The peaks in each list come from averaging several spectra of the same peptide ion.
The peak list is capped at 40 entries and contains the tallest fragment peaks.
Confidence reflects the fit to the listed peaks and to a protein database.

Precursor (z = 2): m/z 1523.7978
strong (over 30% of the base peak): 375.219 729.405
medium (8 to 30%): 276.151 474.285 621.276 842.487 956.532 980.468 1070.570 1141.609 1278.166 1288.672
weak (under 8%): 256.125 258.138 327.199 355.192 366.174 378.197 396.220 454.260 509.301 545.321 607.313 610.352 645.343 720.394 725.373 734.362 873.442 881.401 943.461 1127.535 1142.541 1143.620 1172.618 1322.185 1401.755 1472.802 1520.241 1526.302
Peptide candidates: {"VAFSSPNPGLQITDFALFANNLPSAVVEK": 0.99}
Formula: C140H216N34O42; Bonds covered: 14 of 28
Fragment assignments: internal PSA at 256.125 | y2-H2O at 258.138 | y2 at 276.151 | internal PSAV at 355.192 | internal PNPG at 366.174 | y3 at 375.219 | internal PGLQ at 396.220 | internal PSAVV at 454.260 | y4 at 474.285 | internal PGLQI at 509.301 | y5 at 545.321 | internal PNPGLQ at 607.313 | internal PGLQIT at 610.352 | y7 at 729.405 | y8 at 842.487 | y9 at 956.532 | y10 at 1070.570 | y11 at 1141.609 | y22++ at 1172.618 | y24++ at 1278.166 | y12 at 1288.672 | y13 at 1401.755 | y14 at 1472.802

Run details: The origin of the sample is Zea mays. Peptide fragmentation: CID.